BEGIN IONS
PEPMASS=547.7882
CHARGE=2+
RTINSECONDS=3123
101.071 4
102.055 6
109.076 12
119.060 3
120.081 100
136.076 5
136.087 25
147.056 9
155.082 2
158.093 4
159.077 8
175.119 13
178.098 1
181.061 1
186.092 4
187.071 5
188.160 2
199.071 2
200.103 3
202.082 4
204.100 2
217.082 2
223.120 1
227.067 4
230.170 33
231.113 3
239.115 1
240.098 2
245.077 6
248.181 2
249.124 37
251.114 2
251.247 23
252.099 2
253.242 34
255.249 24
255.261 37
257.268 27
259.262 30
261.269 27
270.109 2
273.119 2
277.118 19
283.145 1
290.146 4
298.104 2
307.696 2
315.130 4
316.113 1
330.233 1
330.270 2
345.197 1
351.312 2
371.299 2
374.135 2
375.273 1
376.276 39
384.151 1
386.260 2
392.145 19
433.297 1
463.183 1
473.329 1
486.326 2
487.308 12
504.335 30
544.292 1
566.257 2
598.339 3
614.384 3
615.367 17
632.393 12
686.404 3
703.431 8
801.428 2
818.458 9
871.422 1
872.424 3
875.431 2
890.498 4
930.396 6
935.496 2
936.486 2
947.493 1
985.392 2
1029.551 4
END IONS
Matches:
#1 FEDAQQK(tmt), confident
Elemental formula: C45[13C]4H76N11[15N]O16
Precursor error: +1.1 ppm
Matched intensity: 52%
Bond coverage: 6 of 6
From protein: Protein disulfide-isomerase (MGAL_10B041861, A0A8B6G1S8)
Residues: 206-212
Organism: Mytilus galloprovincialis
Observed mass: 1093.562 Da
Peak assignments:
mz,ion
376.276,y1
504.335,y2
632.393,y3
703.431,y4
818.458,y5
947.493,y6
277.118,b2
392.145,b3
463.183,b4
486.326,y2-H2O
487.308,y2-NH3
614.384,y3-H2O
615.367,y3-NH3
686.404,y4-NH3
801.428,y5-NH3
374.135,b3-H2O
249.124,a2
159.077,internal-DA-CO
187.071,internal-DA
200.103,internal-AQ
217.082,internal-ED-CO
227.067,internal-ED-H2O
245.077,internal-ED
298.104,internal-EDA-H2O
315.130,internal-DAQ
316.113,internal-EDA
101.071,imm(Q)
102.055,imm(E)
120.081,imm(F)
230.170,intact tag

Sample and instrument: The analysed material came from Mytilus galloprovincialis. Sample conditions: material: oocytes; multiplexed conditions: seawater control, DMSO 1.5 M, ethylene glycol 1.5 M, each cryoprotectant with flash freezing or monitored slow freezing; fraction: 1. Peptides were produced with trypsin as the protease. Instrument for these spectra: LTQ Orbitrap Elite.